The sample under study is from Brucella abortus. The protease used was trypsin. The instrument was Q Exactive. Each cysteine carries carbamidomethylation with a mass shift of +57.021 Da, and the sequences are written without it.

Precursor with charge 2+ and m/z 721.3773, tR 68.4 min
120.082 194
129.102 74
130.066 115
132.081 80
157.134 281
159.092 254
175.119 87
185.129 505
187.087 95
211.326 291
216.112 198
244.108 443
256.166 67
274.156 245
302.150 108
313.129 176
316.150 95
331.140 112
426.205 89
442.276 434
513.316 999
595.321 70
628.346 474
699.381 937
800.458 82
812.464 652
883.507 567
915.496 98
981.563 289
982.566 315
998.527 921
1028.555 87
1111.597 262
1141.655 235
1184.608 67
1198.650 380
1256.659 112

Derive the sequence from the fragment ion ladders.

The uncharged mass of the precursor at m/z 721.3773 (2+) is 1440.740 Da.

Stepping through the y ions from the C-terminus, beginning from water plus a proton (19.018):
y1 175.119: +156.101 = R
y ion 442.276: +267.157 = residues not identified by this step
y ion 513.316: +71.040 = A
y ion 628.346: +115.030 = D
y ion 699.381: +71.035 = A
y ion 812.464: +113.083 = L/I
y ion 883.507: +71.043 = A
y ion 998.527: +115.020 = D
y ion 1198.650: +200.123 = possibly L/I + S, or T + V (order not shown)
Last y -> MH+ (whole peptide): 243.10 = possibly D + Q, or E + N, or G + W (order not shown)

b fragments, read from the N-terminus, starting with one proton (1.007):
b2 244.108: +243.101 = possibly D + Q, or E + N, or G + W (order not shown)
b3 331.140: +87.032 = S

Across the two ladders, b 331.140 to the complement of y 998.527: 113.09 = L/I

Combined: [243.101]SLDALADA[267.157]R. These steps give only the mass of each gap. L stands for leucine or isoleucine, which have the same mass.

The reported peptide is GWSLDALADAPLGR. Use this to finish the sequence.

The gap of 243.101 is GW, calculated 243.101.
The gap of 267.157 is PLG, calculated 267.158.
Calculated mass 1440.736 Da; observed 1440.740 Da.

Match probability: 99%
Matched peaks: 175.119 (y1) | 442.276 (y4) | 513.316 (y5) | 628.346 (y6) | 699.381 (y7) | 812.464 (y8) | 883.507 (y9) | 998.527 (y10) | 1198.650 (y12) | 244.108 (b2) | 331.140 (b3) | 313.129 (b3-H2O) | 216.112 (a2) | 157.134 (internal-AL-CO) | 185.129 (internal-AL) | 256.166 (internal-ALA) | 316.150 (internal-SLD) | 159.092 (imm(W))